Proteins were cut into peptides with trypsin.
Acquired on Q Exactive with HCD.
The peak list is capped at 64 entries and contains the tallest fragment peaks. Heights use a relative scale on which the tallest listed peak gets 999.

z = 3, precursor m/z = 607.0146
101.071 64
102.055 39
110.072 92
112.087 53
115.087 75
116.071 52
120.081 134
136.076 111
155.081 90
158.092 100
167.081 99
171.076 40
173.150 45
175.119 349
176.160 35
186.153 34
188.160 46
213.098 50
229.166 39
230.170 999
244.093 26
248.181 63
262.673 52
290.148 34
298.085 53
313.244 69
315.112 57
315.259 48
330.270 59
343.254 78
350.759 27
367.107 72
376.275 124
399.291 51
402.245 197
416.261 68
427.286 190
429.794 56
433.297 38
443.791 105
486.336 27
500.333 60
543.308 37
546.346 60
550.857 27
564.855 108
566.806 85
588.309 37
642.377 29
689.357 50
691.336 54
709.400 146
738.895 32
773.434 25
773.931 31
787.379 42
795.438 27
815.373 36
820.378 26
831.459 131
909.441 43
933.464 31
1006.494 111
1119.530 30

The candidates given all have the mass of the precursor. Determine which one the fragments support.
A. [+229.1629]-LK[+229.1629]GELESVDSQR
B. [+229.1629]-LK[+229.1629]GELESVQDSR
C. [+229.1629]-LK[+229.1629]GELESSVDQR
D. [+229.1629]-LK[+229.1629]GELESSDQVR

[+229.1629]-LK[+229.1629]GELESSDQVR (D).

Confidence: 99%
Assignments:
101.071 imm Q
102.055 imm E
112.087 imm R-NH3
158.092 y1-NH3
175.119 y1
230.170 tag ion
315.259 a1
343.254 b1
350.759 b2²⁺
402.245 y3
443.791 b4²⁺
500.333 b5²⁺
564.855 b6²⁺
691.336 y6
709.400 b9²⁺
738.895 y11²⁺
773.434 b10²⁺
773.931 b10²⁺ M+1
820.378 y7
933.464 y8
1119.530 y10